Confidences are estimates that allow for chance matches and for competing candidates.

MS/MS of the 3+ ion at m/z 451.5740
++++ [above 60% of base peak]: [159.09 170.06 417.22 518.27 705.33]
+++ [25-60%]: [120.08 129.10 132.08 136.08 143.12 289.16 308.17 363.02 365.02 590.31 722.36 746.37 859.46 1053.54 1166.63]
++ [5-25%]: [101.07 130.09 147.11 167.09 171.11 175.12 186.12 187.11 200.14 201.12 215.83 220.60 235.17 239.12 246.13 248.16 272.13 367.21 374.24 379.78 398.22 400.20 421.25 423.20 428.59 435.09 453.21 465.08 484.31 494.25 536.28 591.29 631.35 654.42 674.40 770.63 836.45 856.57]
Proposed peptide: WLH[Carbamidomethyl]LDITQNR - 0.80; [Carbamidomethyl]-WLHLDITQNR - 0.05
The site of the modification is ambiguous.
Protein match: Uncharacterized protein (SAMN05444388_11390, A0A1M5UBV6)
Fragment matches under the best match:
m/z 518.27: y4
m/z 417.22: y3
m/z 159.09: imm. W
m/z 1166.63: y9
m/z 722.36: b5
m/z 1053.54: y8
m/z 859.46: y7
m/z 289.16: y2
m/z 746.37: y6
m/z 423.20: internal-H[Carbamidomethyl]LD
m/z 631.35: y5
m/z 400.20: y3-NH3
m/z 175.12: y1
m/z 101.07: imm. Q
m/z 494.25: b3
m/z 421.25: internal-LH[Carbamidomethyl]L
m/z 272.13: y2-NH3

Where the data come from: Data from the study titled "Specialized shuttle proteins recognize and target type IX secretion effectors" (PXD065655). This sample is of Flavobacterium johnsoniae origin. Protein cleavage by trypsin. These spectra were measured on Q Exactive Plus. The peak lists were processed by MaxQuant, which moves fragments of known charge to their 1+ m/z.